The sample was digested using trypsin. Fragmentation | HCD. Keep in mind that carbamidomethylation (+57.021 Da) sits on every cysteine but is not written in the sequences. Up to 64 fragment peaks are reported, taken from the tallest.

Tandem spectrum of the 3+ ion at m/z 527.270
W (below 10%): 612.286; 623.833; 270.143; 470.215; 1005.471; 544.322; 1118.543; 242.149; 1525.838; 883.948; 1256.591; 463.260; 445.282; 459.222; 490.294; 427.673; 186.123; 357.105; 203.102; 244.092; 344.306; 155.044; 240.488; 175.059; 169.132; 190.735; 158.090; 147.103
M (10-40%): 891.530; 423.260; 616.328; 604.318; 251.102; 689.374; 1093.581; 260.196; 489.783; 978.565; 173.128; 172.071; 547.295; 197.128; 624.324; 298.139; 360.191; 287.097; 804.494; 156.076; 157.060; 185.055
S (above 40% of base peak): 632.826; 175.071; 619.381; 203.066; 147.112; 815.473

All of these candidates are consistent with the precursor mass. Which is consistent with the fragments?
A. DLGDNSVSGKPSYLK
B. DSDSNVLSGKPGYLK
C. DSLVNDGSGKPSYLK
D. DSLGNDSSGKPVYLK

It's D: DSLGNDSSGKPVYLK.

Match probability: 99%
Matched peaks: y1 (147.112); PV-CO internal (169.132); GN internal (172.071); a2 (175.071); b2-H2O (185.055); GK internal (186.123); PV internal (197.128); b2 (203.066); y2 (260.196); GND internal (287.097); b3-H2O (298.139); PVY internal (360.191); y3 (423.260); y9^2+ (489.783); y10^2+ (547.295); y11^2+ (604.318); y5 (619.381); y12-H2O^2+ (623.833); y12-NH3^2+ (624.324); y12^2+ (632.826); y13^2+ (689.374); y7 (804.494); y8 (891.530); y9 (978.565); y10 (1093.581)